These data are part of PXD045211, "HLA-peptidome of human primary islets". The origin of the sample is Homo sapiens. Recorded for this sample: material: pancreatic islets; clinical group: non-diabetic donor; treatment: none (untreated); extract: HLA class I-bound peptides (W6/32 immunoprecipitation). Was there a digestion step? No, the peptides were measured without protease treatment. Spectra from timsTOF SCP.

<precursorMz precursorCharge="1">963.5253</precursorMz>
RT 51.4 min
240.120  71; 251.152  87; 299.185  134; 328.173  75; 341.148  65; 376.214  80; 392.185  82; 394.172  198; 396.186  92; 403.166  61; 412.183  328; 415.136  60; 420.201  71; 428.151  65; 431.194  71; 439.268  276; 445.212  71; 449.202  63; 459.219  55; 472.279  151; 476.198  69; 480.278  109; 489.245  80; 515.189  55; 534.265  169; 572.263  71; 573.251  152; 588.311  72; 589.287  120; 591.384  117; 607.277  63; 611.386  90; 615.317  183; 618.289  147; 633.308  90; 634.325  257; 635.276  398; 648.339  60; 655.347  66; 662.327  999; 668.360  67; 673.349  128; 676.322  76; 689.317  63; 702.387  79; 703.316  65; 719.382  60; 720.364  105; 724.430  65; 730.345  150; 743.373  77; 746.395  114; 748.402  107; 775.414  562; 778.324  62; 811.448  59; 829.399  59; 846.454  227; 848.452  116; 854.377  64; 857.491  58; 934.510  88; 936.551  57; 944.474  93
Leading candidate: [-17.0265]-QQTALHLAV, 0.99
Chemical formula: C43H70N12O13 | Bonds covered: 7 of 8 | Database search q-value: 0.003 | Protein: E3 ubiquitin-protein ligase MIB1 (MIB1, Q86YT6) | Position in protein: 666-674 | Organism: Homo sapiens | Stretches of unproven order: Q1-Q2
Peak labels: y4 439.27, y7 724.43, b3 341.15, b4 412.18, b6 662.33, b7 775.41, b8 846.45, b4-H2O 394.17, a6 634.33